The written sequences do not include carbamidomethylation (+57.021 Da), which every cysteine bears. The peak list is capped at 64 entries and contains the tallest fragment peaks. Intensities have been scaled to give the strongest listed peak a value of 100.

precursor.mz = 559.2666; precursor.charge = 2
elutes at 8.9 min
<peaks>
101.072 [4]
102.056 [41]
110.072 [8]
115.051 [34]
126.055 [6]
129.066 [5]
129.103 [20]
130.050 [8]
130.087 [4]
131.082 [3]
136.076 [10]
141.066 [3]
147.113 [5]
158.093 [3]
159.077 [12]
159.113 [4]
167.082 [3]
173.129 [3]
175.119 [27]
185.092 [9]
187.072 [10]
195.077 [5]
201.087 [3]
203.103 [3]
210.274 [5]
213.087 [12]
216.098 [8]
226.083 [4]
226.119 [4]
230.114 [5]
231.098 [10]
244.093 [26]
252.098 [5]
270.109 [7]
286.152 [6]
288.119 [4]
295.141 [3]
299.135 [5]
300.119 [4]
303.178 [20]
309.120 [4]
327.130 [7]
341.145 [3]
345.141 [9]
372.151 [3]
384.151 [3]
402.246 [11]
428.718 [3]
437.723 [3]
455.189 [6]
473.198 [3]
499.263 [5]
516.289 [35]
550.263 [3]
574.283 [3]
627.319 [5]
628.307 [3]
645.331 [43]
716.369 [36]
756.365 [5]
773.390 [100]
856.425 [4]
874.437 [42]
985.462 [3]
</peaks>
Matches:
- GGETGAENVQR, 0.99
Elemental formula: C43H72N16O19 | Error: +2.4 ppm | Intensity explained: 83% | Source protein: Myophilin-like (LOC116290245, A0A6P8HDH6) | Observed mass: 1116.519 Da | Cleavage: one end was not made by the enzyme | Residues the ladder does not order: none
Identified fragments: 175.119 is y1; 303.178 is y2; 402.246 is y3; 516.289 is y4; 645.331 is y5; 716.369 is y6; 773.390 is y7; 874.437 is y8; 437.723 is y8(2+); 115.051 is b2; 244.093 is b3; 345.141 is b4; 473.198 is b6; 158.093 is y1-NH3; 286.152 is y2-NH3; 499.263 is y4-NH3; 627.319 is y5-H2O; 628.307 is y5-NH3; 756.365 is y7-NH3; 856.425 is y8-H2O; 428.718 is y8-H2O(2+); 985.462 is y9-H2O; 226.083 is b3-H2O; 327.130 is b4-H2O; 384.151 is b5-H2O; 455.189 is b6-H2O; 216.098 is a3; 550.263 is precursor-H2O(2+); 129.066 is int GA; 131.082 is int TG-CO; 141.066 is int TG-H2O; 159.077 is int TG; 187.072 is int GE; 201.087 is int AE; 203.103 is int ET-CO; 213.087 is int ET-H2O; 230.114 is int TGA; 231.098 is int ET; 270.109 is int GET-H2O; 288.119 is int GET; 372.151 is int GAEN; 101.072 is immonium Q; 102.056 is immonium E

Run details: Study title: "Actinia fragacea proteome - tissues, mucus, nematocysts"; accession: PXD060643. Species: Actinia fragacea. Recorded for this sample: extract: SDT buffer protein extract, trypsin digest. The protease here was trypsin. Spectra from Q Exactive HF, fragmentation method HCD.